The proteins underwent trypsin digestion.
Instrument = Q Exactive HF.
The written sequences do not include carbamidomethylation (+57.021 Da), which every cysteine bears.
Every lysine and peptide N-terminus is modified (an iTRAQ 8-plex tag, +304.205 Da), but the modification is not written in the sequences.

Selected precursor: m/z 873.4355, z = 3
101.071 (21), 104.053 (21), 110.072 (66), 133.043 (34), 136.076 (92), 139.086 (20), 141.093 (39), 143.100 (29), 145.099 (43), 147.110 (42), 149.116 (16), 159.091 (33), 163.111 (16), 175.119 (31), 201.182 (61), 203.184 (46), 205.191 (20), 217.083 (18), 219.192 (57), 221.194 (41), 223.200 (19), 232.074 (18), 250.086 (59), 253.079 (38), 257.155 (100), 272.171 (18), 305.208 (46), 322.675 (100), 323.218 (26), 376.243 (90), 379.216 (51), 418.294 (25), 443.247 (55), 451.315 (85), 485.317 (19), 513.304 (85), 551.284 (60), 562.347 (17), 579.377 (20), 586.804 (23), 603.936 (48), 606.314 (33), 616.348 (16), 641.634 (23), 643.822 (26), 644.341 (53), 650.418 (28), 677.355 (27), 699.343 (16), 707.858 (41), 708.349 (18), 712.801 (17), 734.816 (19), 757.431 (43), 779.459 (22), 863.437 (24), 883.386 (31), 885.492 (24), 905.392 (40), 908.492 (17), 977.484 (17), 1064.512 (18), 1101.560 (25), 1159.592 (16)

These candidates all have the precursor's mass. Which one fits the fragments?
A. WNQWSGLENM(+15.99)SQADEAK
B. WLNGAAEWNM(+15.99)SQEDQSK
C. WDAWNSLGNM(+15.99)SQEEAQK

C, WDAWNSLGNM(+15.99)SQEEAQK.

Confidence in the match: very high
Peaks accounted for: 101.071: imm Q, 104.053: imm M, 159.091: imm W, 451.315: y1, 562.347: y2-NH3, 579.377: y2, 606.314: b2, 650.418: y3, 677.355: b3, 779.459: y4, 863.437: b4, 908.492: y5, 977.484: b5, 1064.512: b6, 1159.592: b7-H2O